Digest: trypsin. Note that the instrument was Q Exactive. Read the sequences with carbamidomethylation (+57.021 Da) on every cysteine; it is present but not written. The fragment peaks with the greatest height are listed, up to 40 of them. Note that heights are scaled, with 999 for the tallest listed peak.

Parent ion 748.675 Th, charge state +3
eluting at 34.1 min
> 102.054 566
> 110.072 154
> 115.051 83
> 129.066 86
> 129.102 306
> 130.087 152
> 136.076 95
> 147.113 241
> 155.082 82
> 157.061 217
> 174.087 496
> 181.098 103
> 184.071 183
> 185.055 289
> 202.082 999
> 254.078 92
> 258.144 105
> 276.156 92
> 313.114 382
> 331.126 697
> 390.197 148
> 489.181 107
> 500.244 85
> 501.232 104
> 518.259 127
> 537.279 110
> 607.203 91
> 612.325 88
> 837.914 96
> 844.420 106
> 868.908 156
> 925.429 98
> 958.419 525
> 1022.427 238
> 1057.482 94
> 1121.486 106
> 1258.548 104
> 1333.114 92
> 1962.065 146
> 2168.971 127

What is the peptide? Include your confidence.
1. NSELGPM(ox)QLHVGANM(ox)DQNEK, confident, 99%

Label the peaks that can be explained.
202.082 is b2, 331.126 is b3, 102.054 is imm(E), 958.419 is y9-CH4SO, 174.087 is a2, 313.114 is b3-H2O, 129.102 is y1-H2O, 185.055 is b2-NH3, 147.113 is y1, 1022.427 is y9, 184.071 is b2-H2O, 110.072 is imm(H), 130.087 is y1-NH3, 390.197 is y3, 518.259 is y4, 1121.486 is y10, 258.144 is y2-H2O, 1258.548 is y11, 501.232 is b5, 276.156 is y2, 129.066 is internal-GA, 500.244 is y4-H2O, 155.082 is internal-GP

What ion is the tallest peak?
The ion b2 gives the peak at m/z 202.082; it corresponds to the first 2 residues (NS), charge 1+.